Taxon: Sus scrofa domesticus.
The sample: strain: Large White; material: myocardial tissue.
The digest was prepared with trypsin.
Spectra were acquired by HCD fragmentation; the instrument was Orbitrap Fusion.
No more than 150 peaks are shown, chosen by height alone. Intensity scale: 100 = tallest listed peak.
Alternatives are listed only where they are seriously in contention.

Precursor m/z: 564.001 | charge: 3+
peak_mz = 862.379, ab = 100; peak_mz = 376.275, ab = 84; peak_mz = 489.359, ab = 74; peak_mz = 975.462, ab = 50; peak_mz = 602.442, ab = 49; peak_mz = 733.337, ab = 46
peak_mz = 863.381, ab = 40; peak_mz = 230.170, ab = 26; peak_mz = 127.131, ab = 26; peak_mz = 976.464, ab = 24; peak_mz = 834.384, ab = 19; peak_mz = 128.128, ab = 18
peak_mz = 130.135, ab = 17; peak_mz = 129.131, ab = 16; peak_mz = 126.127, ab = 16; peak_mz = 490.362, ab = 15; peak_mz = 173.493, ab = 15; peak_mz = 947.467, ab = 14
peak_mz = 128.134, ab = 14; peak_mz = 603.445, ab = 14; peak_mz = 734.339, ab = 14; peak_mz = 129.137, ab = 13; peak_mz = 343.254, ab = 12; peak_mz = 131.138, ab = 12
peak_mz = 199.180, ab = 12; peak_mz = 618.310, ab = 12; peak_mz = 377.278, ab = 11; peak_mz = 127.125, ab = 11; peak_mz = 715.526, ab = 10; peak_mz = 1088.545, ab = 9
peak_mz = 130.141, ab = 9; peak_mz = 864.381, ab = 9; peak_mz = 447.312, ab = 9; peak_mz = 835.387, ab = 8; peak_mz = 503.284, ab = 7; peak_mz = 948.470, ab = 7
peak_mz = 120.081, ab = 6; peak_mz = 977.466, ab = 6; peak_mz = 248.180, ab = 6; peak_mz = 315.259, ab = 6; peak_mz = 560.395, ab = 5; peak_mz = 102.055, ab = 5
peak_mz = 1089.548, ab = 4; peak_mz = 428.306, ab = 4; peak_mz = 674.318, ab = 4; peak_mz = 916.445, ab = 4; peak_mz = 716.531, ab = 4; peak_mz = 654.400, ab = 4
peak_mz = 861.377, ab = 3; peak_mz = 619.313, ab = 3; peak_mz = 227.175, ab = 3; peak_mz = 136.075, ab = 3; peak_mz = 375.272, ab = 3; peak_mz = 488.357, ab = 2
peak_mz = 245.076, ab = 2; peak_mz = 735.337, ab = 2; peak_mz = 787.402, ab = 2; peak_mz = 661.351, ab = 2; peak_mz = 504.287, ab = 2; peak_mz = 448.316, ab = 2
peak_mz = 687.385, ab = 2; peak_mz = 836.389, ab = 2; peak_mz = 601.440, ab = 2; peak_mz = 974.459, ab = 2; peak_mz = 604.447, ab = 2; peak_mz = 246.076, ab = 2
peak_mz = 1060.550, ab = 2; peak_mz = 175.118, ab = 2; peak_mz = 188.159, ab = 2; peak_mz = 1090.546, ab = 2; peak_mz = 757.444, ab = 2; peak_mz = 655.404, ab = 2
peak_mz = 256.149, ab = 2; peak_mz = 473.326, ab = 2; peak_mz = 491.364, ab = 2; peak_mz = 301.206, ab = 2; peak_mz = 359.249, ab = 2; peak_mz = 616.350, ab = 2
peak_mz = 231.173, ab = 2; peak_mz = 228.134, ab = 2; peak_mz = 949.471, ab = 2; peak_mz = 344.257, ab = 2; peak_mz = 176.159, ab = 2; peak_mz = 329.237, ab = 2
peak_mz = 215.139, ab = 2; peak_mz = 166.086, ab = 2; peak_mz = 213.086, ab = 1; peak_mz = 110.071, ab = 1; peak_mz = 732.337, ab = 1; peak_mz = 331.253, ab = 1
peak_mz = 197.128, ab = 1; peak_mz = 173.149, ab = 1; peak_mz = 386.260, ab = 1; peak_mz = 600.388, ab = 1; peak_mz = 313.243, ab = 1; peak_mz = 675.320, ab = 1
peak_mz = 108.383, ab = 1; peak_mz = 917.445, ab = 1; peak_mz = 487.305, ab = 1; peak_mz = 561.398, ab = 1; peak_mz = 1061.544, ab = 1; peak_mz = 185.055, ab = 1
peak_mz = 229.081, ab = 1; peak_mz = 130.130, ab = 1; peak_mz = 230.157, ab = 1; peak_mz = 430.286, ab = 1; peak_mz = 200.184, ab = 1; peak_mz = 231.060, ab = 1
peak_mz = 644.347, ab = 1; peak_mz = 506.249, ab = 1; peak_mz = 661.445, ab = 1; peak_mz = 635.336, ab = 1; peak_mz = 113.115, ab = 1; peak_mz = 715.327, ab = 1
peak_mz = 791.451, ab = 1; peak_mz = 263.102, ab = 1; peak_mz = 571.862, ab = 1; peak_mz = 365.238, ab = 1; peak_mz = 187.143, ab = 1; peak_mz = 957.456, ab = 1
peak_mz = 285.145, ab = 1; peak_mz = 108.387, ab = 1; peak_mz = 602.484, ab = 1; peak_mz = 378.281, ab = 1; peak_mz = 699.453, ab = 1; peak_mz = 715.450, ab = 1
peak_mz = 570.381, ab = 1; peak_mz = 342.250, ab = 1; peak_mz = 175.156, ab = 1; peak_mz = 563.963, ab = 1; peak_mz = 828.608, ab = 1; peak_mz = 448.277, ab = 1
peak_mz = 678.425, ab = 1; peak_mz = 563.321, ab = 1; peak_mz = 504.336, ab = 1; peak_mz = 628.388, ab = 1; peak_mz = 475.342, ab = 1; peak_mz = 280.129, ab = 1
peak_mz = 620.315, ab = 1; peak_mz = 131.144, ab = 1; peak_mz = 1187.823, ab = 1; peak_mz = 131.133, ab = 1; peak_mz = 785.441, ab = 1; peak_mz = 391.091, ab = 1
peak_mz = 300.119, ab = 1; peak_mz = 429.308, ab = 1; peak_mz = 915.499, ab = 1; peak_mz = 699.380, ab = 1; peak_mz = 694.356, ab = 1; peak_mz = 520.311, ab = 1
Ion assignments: 376.275 [y1]; 489.359 [y2]; 602.442 [y3]; 715.526 [y4]; 828.608 [y5]; 343.254 [b1]; 503.284 [b2]; 618.310 [b3]; 733.337 [b4]; 862.379 [b5]; 975.462 [b6]; 1088.545 [b7]; 359.249 [y1-NH3]; 715.327 [b4-H2O]; 957.456 [b6-H2O]; 315.259 [a1]; 834.384 [a5]; 947.467 [a6]; 1060.550 [a7]; 199.180 [int LI-CO]; 227.175 [int LI]; 231.060 [int DD]; 245.076 [int DE]; 391.091 [int C(+57.02)DD]; 102.055 [immonium E]; 230.170 [intact tag]; 126.127 [tag reporter]; 127.125 [tag reporter]; 127.131 [tag reporter]; 128.128 [tag reporter]; 128.134 [tag reporter]; 129.131 [tag reporter]; 129.137 [tag reporter]; 130.130 [tag reporter]; 130.135 [tag reporter]; 130.141 [tag reporter]; 131.133 [tag reporter]; 131.138 [tag reporter]; 131.144 [tag reporter]; 200.184 [int LI-CO isotope]; 231.173 [intact tag isotope]; 344.257 [b1 isotope]; 377.278 [y1 isotope]; 378.281 [y1 2nd isotope]; 490.362 [y2 isotope]; 491.364 [y2 2nd isotope]; 504.287 [b2 isotope]; 603.445 [y3 isotope]; 604.447 [y3 2nd isotope]; 619.313 [b3 isotope]; 620.315 [b3 2nd isotope]; 716.531 [y4 isotope]; 734.339 [b4 isotope]; 735.337 [b4 2nd isotope]; 835.387 [a5 isotope]; 836.389 [a5 2nd isotope]; 863.381 [b5 isotope]; 864.381 [b5 2nd isotope]; 948.470 [a6 isotope]; 949.471 [a6 2nd isotope]; 976.464 [b6 isotope]; 977.466 [b6 2nd isotope]; 1089.548 [b7 isotope]; 1090.546 [b7 2nd isotope]
Best hit: (+229.16)-IC(+57.02)DDELILIK(+229.16)
Match confidence: 99%
Calculated monoisotopic mass: 1688.9788 Da | Share of listed intensity explained: 85% | Cleavages seen: 9 of 9 | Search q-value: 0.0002